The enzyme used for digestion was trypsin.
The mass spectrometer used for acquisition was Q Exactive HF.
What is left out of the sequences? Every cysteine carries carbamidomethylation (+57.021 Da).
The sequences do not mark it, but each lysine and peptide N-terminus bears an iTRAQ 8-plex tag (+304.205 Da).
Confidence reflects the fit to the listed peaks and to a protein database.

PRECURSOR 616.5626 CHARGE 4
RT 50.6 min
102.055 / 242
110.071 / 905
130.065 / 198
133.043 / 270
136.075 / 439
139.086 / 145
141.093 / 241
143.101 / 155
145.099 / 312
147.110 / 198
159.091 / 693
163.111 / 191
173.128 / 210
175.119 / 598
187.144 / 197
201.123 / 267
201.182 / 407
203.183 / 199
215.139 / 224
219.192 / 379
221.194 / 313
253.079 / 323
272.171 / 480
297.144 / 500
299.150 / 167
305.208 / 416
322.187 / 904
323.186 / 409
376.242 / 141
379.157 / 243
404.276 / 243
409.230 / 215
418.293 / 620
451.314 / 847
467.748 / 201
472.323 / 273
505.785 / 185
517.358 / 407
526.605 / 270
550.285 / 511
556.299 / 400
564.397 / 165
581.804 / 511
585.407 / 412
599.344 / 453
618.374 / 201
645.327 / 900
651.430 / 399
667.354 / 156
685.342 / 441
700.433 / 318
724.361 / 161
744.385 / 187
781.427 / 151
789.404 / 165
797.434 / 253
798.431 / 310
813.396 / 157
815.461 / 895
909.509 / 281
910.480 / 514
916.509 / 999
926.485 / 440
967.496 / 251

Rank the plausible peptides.
TLYDHLDEITCLEFHPR - 98%

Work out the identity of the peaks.
  102.055 immonium E
  110.071 immonium H
  133.043 immonium C(cam)
  136.075 immonium Y
  175.119 y1
  272.171 y2
  409.230 y3
  467.748 b5 2+
  556.299 y4
  581.804 b7 2+
  685.342 y5
  744.385 b10-H2O 2+
  797.434 b4
  798.431 y6

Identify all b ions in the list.
b4, b5 and b7.

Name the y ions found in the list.
y1, y2, y3, y4, y5 and y6.

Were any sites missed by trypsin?
None.